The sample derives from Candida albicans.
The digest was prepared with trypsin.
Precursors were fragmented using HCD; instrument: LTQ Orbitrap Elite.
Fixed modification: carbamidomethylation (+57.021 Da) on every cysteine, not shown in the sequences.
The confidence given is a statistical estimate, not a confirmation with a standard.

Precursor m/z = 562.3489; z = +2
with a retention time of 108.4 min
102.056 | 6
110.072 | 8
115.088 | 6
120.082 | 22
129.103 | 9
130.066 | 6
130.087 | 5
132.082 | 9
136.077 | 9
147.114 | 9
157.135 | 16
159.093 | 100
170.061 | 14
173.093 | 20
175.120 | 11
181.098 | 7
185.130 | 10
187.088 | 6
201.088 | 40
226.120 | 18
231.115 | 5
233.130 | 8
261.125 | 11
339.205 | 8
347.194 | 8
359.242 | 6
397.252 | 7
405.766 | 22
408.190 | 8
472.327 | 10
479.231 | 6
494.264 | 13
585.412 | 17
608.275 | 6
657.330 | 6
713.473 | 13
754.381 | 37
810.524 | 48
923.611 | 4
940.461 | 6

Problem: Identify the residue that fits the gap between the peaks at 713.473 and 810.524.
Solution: Measured gap 97.051 versus residue mass 97.053: a match to proline (P).

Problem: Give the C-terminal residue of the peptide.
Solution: Residue: arginine (R).

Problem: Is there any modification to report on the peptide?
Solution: No modifications to list.

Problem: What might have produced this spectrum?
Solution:
1. AELPQLIALR [99%]

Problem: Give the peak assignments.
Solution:
102.056  imm(E)
173.093  a2+
175.120  y1+
201.088  b2+
339.205  int LPQ
359.242  y3+
397.252  y7-NH3++
405.766  y7++
472.327  y4+
585.412  y5+
713.473  y6+
810.524  y7+
923.611  y8+
Likely interfering peptide: LAWPYFAEK, charge 2, m/z 562.80; its peaks: y1+ 147.114, b2+ 185.130, y3+ 347.194, y4+ 494.264, y5+ 657.330, y6+ 754.381, y7+ 940.461